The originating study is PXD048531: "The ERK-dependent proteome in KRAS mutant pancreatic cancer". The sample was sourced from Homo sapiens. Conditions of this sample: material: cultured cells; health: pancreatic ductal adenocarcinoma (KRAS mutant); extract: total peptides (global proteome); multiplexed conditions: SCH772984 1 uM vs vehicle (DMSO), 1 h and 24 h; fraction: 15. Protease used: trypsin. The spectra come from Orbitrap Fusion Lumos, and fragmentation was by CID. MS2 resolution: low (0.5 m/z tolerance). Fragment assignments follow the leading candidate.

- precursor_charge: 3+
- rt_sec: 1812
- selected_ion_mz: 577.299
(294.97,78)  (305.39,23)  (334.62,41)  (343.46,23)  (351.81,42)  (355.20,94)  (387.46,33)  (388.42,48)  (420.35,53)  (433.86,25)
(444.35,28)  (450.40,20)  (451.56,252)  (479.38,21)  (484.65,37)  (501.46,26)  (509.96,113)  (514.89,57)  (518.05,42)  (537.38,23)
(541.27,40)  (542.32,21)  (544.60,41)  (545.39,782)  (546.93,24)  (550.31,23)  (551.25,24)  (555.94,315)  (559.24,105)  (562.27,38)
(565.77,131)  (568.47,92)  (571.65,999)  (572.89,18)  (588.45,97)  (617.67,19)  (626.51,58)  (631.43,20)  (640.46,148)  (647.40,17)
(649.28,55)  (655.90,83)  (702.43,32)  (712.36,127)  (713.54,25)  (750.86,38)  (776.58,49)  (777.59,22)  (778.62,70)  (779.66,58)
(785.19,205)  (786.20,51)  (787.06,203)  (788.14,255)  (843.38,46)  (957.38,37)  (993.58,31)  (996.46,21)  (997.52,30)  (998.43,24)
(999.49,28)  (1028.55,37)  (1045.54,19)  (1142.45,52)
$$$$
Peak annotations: y4²⁺ at 387.46; b1 at 420.35; y5²⁺ at 444.35; y1 at 451.56; b5²⁺ at 479.38; y6²⁺ at 509.96; b6²⁺ at 514.89; y7-H2O²⁺ or y7-NH3²⁺ at 565.77; y2 at 588.45; b8²⁺ at 640.46; y8²⁺ at 655.90; y3 at 702.43; b3 at 712.36; b3 M+1 at 713.54; b4 at 843.38; b5 at 957.38; b6 at 1028.55; b7 at 1142.45
Proposed peptides:
  (+304.21)-DYEMNANHK(+304.21) (prob. 99%)
Modified residues: a TMTpro tag on the N-terminus and a TMTpro tag on K9; Elemental formula: C62[13C]14H118N16[15N]4O23S; Explained intensity: 24%; From protein: SAFB-like transcription modulator (SLTM, Q9NWH9); Taxon: Homo sapiens; Observed mass: 1728.875 Da; Residues whose order the peaks leave open: Y2-E3